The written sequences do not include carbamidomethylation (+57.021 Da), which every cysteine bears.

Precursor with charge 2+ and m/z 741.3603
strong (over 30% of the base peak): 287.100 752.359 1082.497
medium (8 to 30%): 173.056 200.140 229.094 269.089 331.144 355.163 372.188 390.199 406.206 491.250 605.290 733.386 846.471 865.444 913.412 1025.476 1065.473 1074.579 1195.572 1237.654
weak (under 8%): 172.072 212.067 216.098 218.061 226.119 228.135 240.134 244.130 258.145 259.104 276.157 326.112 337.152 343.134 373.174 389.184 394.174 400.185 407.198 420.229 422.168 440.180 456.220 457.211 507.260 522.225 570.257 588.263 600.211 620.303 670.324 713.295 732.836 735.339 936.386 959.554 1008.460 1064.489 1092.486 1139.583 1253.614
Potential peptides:
- NNNLLNEYSCLK [90%]
Formula: C62H100N18O22S; Matched intensity: 12%
Ions assigned:
ion	m/z
b2-NH3	212.067
b2	229.094
b3-NH3	326.112
b3	343.134
y6^2	400.185
y3	420.229
b4	456.220
y7^2	457.211
y4	507.260
y5	670.324
prec-NH3^2	732.836
y7	913.412
y9	1139.583
y10	1253.614
Further peaks fit a co-eluting peptide: DGNIGCLFNTNEK [z=2] - b2 173.056, y2 276.157, b3 287.100, y3 390.199, y4 491.250, y5 605.290, y6 752.359, y7 865.444, y8 1025.476, y9 1082.497, b10 1092.486, y10 1195.572

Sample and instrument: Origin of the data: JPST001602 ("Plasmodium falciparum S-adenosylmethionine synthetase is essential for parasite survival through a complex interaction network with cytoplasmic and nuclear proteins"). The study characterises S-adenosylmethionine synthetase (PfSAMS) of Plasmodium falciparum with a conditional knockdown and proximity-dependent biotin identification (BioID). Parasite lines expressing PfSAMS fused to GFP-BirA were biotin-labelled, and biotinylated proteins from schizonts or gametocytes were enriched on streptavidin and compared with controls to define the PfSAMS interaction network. Sample details: organism: Plasmodium falciparum; strain: NF54; extract: streptavidin pull-down of biotinylated proteins; method: nanoLC-MS/MS Orbitrap Exploris 480 DDA positive mode. Digestion protease: trypsin. The technique used to fragment the peptides was HCD.